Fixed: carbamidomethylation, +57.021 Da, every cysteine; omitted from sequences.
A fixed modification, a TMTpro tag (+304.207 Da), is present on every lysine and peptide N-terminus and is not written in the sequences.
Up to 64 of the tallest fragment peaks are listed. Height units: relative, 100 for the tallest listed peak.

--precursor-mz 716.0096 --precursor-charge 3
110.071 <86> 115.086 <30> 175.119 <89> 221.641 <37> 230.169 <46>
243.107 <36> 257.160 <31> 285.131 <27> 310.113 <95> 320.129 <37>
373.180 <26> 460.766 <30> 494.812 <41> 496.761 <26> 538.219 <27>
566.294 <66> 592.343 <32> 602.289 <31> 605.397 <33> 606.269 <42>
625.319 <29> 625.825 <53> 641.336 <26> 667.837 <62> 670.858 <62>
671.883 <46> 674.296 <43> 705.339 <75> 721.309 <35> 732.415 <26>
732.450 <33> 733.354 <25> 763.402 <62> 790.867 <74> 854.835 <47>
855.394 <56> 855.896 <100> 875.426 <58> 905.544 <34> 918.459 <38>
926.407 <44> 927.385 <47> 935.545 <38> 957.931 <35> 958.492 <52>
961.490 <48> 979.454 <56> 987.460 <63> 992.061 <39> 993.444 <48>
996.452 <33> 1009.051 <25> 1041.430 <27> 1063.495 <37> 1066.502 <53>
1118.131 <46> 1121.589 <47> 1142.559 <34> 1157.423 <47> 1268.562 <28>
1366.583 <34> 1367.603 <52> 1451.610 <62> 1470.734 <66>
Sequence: STMRPDIDNMDEYVR (confident)
PTMs: only the fixed ones; Formula: C83[13C]7H145N23[15N]2O31S2; Explained intensity: 24%; Bonds covered: 9 of 14; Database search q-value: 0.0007; Species: Homo sapiens; Neutral mass: 2145.007 Da; Cleavage: one end was not made by the enzyme; Residues the ladder does not order: S1-R4, P5-D6, Y13-V14
Matched peaks: y1 at 175.119, y4 at 566.294, y7 at 926.407, y8 at 1041.430, y11 at 1366.583, b6(2+) at 496.761, b9(2+) at 667.837, b10(2+) at 733.354, b11(2+) at 790.867, b12(2+) at 855.394, y2-NH3 at 257.160, b4-NH3 at 763.402, b12(2+) M+1 at 855.896

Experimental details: Species of origin: Homo sapiens. Sample conditions: run type: fraction series; material: spinal cord tissue; extract: high-pH reversed-phase peptide fraction; fraction: 49. Cleavage enzyme: trypsin. Acquired on Orbitrap Astral with HCD.